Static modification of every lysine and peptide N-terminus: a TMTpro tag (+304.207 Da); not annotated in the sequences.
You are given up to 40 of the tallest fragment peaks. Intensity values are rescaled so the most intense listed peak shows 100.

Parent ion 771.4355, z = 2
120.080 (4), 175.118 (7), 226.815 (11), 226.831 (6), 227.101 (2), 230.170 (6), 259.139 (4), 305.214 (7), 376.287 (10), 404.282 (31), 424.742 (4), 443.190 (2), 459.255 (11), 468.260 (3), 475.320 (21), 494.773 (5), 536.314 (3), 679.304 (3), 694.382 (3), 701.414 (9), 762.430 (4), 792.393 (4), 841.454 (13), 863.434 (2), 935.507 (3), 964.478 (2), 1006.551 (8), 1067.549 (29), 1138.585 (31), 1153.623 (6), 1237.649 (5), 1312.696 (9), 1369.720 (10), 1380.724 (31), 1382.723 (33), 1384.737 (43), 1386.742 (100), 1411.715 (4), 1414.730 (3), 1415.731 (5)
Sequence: VAPEFSAFLTR (99%)
Precursor error: -0.6 ppm | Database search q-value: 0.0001
Labelled peaks:
120.080: imm. F
175.118: y(1)
259.139: y(2)-NH3
305.214: tag ion
376.287: a(1)
404.282: b(1)
475.320: b(2)
536.314: y(4)
679.304: internal-PEFSAF
694.382: y(6)
701.414: b(4)
762.430: prec-H2O++
841.454: y(7)
935.507: b(6)
1006.551: b(7)
1067.549: y(9)
1138.585: y(10)
1153.623: b(8)

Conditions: Enzyme: trypsin. Recorded on Orbitrap Fusion Lumos.